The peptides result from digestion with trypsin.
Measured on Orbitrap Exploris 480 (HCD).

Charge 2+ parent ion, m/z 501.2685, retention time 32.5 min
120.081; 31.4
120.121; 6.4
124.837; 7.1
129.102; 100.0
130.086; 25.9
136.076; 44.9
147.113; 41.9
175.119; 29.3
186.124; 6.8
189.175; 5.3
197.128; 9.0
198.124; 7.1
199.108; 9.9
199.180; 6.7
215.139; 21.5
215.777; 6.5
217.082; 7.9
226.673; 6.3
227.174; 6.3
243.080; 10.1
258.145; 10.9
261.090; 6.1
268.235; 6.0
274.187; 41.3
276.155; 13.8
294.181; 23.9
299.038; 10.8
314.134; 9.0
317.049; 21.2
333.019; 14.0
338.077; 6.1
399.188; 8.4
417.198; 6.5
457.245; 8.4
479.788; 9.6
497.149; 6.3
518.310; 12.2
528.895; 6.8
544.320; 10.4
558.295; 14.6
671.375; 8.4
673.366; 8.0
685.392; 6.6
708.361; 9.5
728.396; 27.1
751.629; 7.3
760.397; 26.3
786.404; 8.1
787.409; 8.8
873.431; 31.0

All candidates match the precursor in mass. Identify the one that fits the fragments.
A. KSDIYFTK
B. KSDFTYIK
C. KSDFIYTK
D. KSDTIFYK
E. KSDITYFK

E - KSDITYFK. Matched b and y ions stand at 5 for A, 4 for B, 4 for C, 5 for D and 8 for E.

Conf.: 99%
Explained peaks: imm F at 120.081, y1-H2O at 129.102, y1-NH3 at 130.086, imm Y at 136.076, y1 at 147.113, b2-H2O at 198.124, b2-NH3 at 199.108, y2 at 294.181, b3-NH3 at 314.134, int SDIT at 417.198, y3 at 457.245, y4 at 558.295, y5 at 671.375, b6 at 708.361, y6 at 786.404, y7 at 873.431